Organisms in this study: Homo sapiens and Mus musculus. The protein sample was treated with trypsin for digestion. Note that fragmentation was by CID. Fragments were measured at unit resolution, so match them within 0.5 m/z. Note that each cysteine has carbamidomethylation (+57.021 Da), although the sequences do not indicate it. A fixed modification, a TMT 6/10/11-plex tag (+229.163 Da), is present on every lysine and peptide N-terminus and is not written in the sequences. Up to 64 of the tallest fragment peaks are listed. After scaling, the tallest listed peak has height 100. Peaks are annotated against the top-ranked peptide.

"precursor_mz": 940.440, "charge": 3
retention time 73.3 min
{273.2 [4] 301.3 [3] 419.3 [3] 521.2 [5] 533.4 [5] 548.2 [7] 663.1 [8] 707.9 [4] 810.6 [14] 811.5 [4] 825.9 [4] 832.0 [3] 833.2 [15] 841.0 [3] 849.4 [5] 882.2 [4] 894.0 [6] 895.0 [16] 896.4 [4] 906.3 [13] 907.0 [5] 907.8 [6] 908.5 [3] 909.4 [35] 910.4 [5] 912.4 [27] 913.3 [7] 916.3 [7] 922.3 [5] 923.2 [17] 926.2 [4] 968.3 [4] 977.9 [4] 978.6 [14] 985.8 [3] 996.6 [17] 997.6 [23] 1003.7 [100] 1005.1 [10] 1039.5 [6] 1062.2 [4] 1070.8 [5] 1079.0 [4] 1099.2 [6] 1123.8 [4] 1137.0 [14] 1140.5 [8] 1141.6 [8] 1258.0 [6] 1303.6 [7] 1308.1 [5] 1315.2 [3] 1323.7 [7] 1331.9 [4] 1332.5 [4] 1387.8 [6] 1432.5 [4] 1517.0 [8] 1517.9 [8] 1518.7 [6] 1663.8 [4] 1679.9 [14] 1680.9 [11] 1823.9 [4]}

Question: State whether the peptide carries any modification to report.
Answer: The answer is no.

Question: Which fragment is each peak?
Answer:
y3	419.3
b3	533.4
y4	548.2
y5	663.1
y12-H2O++	707.9
b5	810.6
b5 isotope	811.5
y7	849.4
y8	906.3
b6 or b13++	909.4
y15++	912.4
b7-H2O	978.6
b7	996.6
y9	1003.7
b17++	1079.0
b18++	1137.0
y10	1140.5
y11	1303.6
b10	1387.8
y12	1432.5
b11	1517.0
b11 isotope	1517.9
b12	1679.9
b12 isotope	1680.9
y15	1823.9

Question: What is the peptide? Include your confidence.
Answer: {"GFVYNVSPYMEYHPGGEDELMR": "firm"}

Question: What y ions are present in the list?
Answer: y3, y4, y5, y7, y8, y9, y10, y11, y12 and y15.

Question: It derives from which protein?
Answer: Cytochrome b5 reductase 4 (CYB5R4, Q7L1T6, Homo sapiens), residues 77 to 98 (shared; other genes: 1).

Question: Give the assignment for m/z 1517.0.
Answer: The ion observed at m/z 1517.0 is b11. It represents the first 11 residues (GFVYNVSPYME), charge 1+.